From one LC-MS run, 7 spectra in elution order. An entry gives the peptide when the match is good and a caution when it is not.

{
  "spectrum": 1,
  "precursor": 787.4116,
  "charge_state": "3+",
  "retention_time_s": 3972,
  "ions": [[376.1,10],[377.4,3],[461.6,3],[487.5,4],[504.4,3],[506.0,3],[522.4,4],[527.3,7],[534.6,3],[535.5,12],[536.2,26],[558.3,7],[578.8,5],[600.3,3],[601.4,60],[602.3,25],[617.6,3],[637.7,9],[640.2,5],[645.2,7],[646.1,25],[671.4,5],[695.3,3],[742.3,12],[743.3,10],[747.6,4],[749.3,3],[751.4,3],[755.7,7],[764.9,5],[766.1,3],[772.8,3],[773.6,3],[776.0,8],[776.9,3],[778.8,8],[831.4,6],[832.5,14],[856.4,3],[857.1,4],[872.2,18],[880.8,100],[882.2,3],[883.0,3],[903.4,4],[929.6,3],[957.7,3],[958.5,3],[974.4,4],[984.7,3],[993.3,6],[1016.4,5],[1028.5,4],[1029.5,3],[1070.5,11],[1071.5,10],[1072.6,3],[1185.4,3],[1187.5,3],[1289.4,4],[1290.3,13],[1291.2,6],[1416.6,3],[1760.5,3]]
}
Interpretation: [+229.1629]-SPLIESTANMEN[+0.9840]NQPQK[+229.1629]
Reliability: 35%
Alternatives: [+229.1629]-SPLIESTANMENN[+0.9840]QPQK[+229.1629] - 30%; [+229.1629]-SPLIESTANMENNQ[+0.9840]PQK[+229.1629] - 20%; [+229.1629]-SPLIESTAN[+0.9840]MENNQPQK[+229.1629] - 5%
Protein match: Protein phosphatase 1 regulatory subunit 12A (Ppp1r12a, Q9DBR7); Neutral mass: 2359.213 Da
Matched peaks under the best match:
| m/z | ion |
|---|---|
| 376.1 | y1 |
| 504.4 | y2 |
| 601.4 | y3 |
| 527.3 | b3 |
| 640.2 | b4 |
| 856.4 | b6 |
| 957.7 | b7 |
| 1028.5 | b8 |
| 637.7 | b10++ |
| 880.8 | b14++ |
| 1070.5 | y7-NH3 |
| 751.4 | b5-H2O |
| 602.3 | y3 M+1 |

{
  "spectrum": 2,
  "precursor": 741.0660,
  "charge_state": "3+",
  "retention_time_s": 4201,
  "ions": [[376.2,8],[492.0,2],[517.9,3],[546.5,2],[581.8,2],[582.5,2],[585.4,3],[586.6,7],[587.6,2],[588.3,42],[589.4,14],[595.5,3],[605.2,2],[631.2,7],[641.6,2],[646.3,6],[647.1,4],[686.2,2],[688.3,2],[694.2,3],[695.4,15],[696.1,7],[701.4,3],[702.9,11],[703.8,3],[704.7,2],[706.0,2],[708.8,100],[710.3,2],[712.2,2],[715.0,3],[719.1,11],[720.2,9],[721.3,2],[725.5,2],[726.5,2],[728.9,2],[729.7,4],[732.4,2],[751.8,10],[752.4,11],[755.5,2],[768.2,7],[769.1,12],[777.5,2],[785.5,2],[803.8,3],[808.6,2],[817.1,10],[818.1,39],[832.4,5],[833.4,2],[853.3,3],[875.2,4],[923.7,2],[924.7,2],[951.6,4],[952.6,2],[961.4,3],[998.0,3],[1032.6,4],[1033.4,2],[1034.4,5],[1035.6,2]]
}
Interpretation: [+229.1629]-RS[+79.9663]SVLVTHAELMPDK[+229.1629]
Reliability: 35%
Alternatives: [+229.1629]-RSSVLVT[+79.9663]HAELMPDK[+229.1629] - 30%; [+229.1629]-RSS[+79.9663]VLVTHAELMPDK[+229.1629] - 25%
Protein match: DmX-like protein 2 (Dmxl2, Q8BPN8); Neutral mass: 2220.176 Da
Matched peaks under the best match:
| m/z | ion |
|---|---|
| 376.2 | y1 |
| 588.3 | y3 |
| 719.1 | y4 |
| 832.4 | y5 |
| 961.4 | y6 |
| 1032.6 | y7 |
| 585.4 | y8++ |
| 951.6 | b6 |
| 595.5 | b8++ |
| 695.4 | b10++ |
| 751.8 | b11++ |
| 701.4 | y4-H2O |
| 546.5 | b8-H3PO4++ |
| 646.3 | b10-H3PO4++ |
| 702.9 | b11-H3PO4++ |
| 817.1 | b13-H3PO4++ |
| 708.8 | precursor-H3PO4+++ |
| 589.4 | y3 M+1 |
| 833.4 | y5 M+1 |
| 952.6 | b6 M+1 |
| 1033.4 | y7 M+1 |

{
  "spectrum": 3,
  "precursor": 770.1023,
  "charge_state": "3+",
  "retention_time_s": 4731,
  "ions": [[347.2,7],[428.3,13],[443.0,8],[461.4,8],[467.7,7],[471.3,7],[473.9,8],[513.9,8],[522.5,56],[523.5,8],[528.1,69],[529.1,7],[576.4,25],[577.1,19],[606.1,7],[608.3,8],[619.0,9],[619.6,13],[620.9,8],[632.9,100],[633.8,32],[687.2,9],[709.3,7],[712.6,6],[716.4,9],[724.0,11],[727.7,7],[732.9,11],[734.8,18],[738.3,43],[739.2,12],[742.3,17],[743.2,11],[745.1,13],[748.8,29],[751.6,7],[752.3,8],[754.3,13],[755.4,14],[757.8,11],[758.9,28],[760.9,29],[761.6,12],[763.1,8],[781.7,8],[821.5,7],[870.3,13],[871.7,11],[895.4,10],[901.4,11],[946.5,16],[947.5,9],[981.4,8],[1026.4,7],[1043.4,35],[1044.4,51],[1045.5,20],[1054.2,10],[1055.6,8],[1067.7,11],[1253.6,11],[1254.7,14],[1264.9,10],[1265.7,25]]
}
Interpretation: [+229.1629]-K[+229.1629]PAQ[+0.9840]GNPLPPQIFNGDR
Reliability: 40%
Alternatives: [+229.1629]-K[+229.1629]PAQGNPLPPQ[+0.9840]IFNGDR - 15%; [+229.1629]-K[+229.1629]PAQGNPLPPQIFN[+0.9840]GDR - 15%; [+229.1629]-K[+229.1629]PAQGN[+0.9840]PLPPQIFNGDR - 10%
Neutral mass: 2307.285 Da
Matched peaks under the best match:
| m/z | ion |
|---|---|
| 347.2 | y3 |
| 608.3 | y5 |
| 946.5 | y8 |
| 473.9 | y8++ |
| 1043.4 | y9 |
| 522.5 | y9++ |
| 1253.6 | y11 |
| 755.4 | b3 |
| 471.3 | b5++ |
| 1055.6 | b6 |
| 528.1 | b6++ |
| 1265.7 | b8 |
| 981.4 | b14++ |
| 1067.7 | b16++ |
| 1026.4 | y9-NH3 |
| 947.5 | y8 M+1 |

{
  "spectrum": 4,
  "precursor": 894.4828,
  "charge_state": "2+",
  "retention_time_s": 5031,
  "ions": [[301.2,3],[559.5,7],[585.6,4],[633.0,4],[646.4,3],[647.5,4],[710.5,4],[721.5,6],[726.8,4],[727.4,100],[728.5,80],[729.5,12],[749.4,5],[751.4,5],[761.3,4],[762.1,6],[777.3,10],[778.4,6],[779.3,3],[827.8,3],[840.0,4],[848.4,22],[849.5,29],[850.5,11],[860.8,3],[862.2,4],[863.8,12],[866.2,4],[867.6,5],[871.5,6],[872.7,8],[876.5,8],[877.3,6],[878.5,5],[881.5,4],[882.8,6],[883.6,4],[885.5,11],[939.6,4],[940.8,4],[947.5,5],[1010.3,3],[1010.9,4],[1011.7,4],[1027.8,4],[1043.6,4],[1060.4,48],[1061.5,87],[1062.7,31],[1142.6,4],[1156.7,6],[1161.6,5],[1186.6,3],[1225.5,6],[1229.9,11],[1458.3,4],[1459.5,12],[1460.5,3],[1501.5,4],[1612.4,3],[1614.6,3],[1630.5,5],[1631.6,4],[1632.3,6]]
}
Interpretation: [+229.1629]-VTESMAPDPLTLQR isolated at M+1
Reliability: 75%
Alternatives: [+229.1629]-VTESMAPDPLTLQ[+0.9840]R - 20%
Protein match: Serine/threonine-protein kinase LMTK1 (Aatk, Q80YE4); Neutral mass: 1786.951 Da (M+1 peak)
Matched peaks under the best match:
| m/z | ion |
|---|---|
| 727.4 | y6 |
| 939.6 | y8 |
| 646.4 | b4 |
| 777.3 | b5 |
| 848.4 | b6 |
| 1060.4 | b8 |
| 301.2 | a1 |
| 749.4 | a5 |
| 778.4 | b5 M+1 |

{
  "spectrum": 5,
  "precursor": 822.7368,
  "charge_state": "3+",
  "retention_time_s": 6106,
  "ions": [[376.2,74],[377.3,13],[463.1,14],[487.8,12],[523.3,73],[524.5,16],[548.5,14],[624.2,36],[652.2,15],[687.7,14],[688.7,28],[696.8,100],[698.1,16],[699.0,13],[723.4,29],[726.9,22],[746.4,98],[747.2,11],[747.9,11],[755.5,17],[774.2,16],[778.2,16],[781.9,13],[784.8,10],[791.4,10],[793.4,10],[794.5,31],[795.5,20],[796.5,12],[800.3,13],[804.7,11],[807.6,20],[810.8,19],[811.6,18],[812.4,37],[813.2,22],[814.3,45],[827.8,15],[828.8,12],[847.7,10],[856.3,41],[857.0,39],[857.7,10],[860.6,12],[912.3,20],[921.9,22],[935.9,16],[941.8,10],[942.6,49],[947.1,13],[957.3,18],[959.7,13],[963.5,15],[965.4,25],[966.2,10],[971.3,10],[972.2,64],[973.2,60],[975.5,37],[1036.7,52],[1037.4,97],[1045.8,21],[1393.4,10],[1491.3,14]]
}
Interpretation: [+229.1629]-GC[+57.0215]VEVDSDTEAVYGMTFK[+229.1629]
Reliability: 90%
Modifications: a TMT 6/10/11-plex tag on the N-terminus, carbamidomethylation on C2 and a TMT 6/10/11-plex tag on K18; Mass error: +1.0 ppm; Bond coverage: 9 of 17; Protein match: Sodium channel regulatory subunit beta-1 (Scn1b, P97952); Neutral mass: 2465.189 Da
Matched peaks:
| m/z | ion |
|---|---|
| 376.2 | y1 |
| 523.3 | y2 |
| 624.2 | y3 |
| 755.5 | y4 |
| 812.4 | y5 |
| 975.5 | y6 |
| 688.7 | y10++ |
| 774.2 | b5 |
| 696.8 | b11++ |
| 827.8 | b13++ |
| 856.3 | b14++ |
| 921.9 | b15++ |
| 972.2 | b16++ |
| 1045.8 | b17++ |
| 652.2 | b10-H2O++ |
| 963.5 | b16-H2O++ |
| 377.3 | y1 M+1 |
| 524.5 | y2 M+1 |
| 813.2 | y5 M+1 |

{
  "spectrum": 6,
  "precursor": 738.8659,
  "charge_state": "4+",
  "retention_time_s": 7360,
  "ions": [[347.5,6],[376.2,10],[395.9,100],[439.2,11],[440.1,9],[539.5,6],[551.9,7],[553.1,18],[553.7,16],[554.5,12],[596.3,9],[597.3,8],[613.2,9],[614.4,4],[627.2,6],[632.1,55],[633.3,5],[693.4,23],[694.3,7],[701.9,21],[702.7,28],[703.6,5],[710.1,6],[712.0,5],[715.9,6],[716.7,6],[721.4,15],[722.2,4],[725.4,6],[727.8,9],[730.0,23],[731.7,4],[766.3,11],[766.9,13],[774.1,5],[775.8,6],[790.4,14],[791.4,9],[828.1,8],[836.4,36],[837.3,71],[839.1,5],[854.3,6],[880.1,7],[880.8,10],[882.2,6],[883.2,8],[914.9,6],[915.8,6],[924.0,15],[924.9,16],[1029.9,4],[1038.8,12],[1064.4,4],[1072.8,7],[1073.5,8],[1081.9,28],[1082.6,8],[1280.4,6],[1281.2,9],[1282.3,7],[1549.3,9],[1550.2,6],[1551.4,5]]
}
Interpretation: [+229.1629]-YAYFN[+0.9840]GC[+57.0215]SSPTAPLSPMSPPGYK[+229.1629] isolated at M+1
Reliability: 90%
Modifications: a TMT 6/10/11-plex tag on the N-terminus, deamidation on N5, carbamidomethylation on C7 and a TMT 6/10/11-plex tag on K23; Bond coverage: 10 of 22; Neutral mass: 2951.434 Da (M+1 peak)
Matched peaks:
| m/z | ion |
|---|---|
| 376.2 | y1 |
| 596.3 | y3 |
| 693.4 | y4 |
| 790.4 | y5 |
| 395.9 | y5++ |
| 439.2 | y6++ |
| 701.9 | y11++ |
| 836.4 | y14++ |
| 880.1 | y15++ |
| 627.2 | b3 |
| 880.8 | b14++ |
| 1081.9 | b18++ |
| 766.3 | b12-H2O++ |
| 553.7 | b7++ or y8++ |
| 694.3 | y4 M+1 |
| 791.4 | y5 M+1 |

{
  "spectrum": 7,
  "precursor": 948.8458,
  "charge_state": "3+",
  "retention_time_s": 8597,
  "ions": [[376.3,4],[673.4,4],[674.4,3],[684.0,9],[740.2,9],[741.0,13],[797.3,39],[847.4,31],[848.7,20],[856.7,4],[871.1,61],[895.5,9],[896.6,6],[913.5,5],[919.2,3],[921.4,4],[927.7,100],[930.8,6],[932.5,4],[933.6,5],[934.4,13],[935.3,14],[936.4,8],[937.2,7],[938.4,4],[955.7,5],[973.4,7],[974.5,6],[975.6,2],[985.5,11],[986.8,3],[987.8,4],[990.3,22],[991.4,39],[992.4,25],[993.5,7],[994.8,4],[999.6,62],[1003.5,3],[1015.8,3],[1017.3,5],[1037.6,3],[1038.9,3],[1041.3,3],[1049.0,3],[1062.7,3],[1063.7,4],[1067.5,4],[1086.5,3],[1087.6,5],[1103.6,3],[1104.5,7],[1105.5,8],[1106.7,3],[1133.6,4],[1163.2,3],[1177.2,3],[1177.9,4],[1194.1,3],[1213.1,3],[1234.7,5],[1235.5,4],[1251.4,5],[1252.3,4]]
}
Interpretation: [+229.1629]-GQ[+0.9840]MIHVPESSAILFLGSPC[+57.0215]VDK[+229.1629]
Reliability: 45%
Alternatives: [+229.1629]-GQMIHVPESSAILFLGSPC[+57.0215]VDK[+229.1629] isolated at M+1 - 45%
Protein match: Guanylate cyclase soluble subunit alpha-2 (Gucy1a2, F8VQK3); Neutral mass: 2843.516 Da
Matched peaks under the best match:
| m/z | ion |
|---|---|
| 847.4 | y5 |
| 934.4 | y6 |
| 991.4 | y7 |
| 684.0 | b11++ |
| 741.0 | b12++ |
| 871.1 | b14++ |
| 927.7 | b15++ |
| 999.6 | b17++ |
| 973.4 | y7-H2O |
| 1086.5 | y8-H2O |
| 1105.5 | b8-NH3 |
| 797.3 | b5 or b13++ |
| 992.4 | y7 M+1 |
| 1106.7 | b8-NH3 M+1 |

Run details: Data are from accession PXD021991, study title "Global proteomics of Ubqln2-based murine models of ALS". Species in the dataset: Homo sapiens and Mus musculus. Recorded for this sample: material: hippocampus; tmt channels: Ubqln2 knockout and wild type littermates mixed; method: TMT10-plex SPS-MS3, Orbitrap Fusion; fraction: 2. Digest: trypsin. Fragmentation | CID. Fragment m/z values are accurate only to about 0.5.